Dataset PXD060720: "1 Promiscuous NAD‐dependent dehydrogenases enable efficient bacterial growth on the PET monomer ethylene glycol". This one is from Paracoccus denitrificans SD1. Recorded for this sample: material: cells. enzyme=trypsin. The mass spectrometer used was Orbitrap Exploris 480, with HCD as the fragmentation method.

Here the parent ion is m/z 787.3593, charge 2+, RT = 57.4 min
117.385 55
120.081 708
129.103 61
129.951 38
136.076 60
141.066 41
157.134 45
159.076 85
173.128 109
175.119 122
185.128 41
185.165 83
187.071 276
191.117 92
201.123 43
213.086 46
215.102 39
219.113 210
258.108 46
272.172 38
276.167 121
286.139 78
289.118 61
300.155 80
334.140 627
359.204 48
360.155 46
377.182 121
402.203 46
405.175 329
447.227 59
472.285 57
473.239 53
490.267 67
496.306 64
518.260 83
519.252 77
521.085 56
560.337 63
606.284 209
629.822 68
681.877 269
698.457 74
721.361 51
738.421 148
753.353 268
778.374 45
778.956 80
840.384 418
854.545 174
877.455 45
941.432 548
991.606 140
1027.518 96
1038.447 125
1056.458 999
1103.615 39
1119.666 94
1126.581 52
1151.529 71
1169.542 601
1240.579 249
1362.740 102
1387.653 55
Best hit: GEFALDTSFSNETR (prob. 0.99)
Molecular formula: C67H100N18O26
Calculated monoisotopic mass: 1572.7056 Da
Precursor mass error: -1.0 ppm
Intensity explained: 71%
Cleavages seen: 11 of 13
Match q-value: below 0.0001
Protein match: Translocation and assembly module TamB C-terminal domain-containing protein (Pden_2678, A1B5H1)
Taxon: Paracoccus denitrificans
Residues the ladder does not order: G1-E2, N11-E12
Fragment annotation:
y1: 175.119
y2: 276.167
y4: 519.252
y5: 606.284
y6: 753.353
y7: 840.384
y8: 941.432
y9: 1056.458
y10: 1169.542
y11: 1240.579
y12: 1387.653
b2: 187.071
b3: 334.140
b4: 405.175
b5: 518.260
y9-H2O: 1038.447
y10-H2O: 1151.529
a2: 159.076
a4: 377.182
a5: 490.267
AL-CO internal: 157.134
AL internal: 185.128
FA-CO internal: 191.117
FA internal: 219.113
ALD internal: 300.155
FALD internal: 447.227
immonium F: 120.081
Probable co-eluting peptide: VLGGEGAHGVLILSPR, 2+, precursor 787.95. Ions: y2 272.172, y3 359.204, y4 472.285, y6 698.457, b8 721.361, y8 854.545, b10 877.455, y9 991.606, b12 1103.615, y11 1119.666, y14 1362.740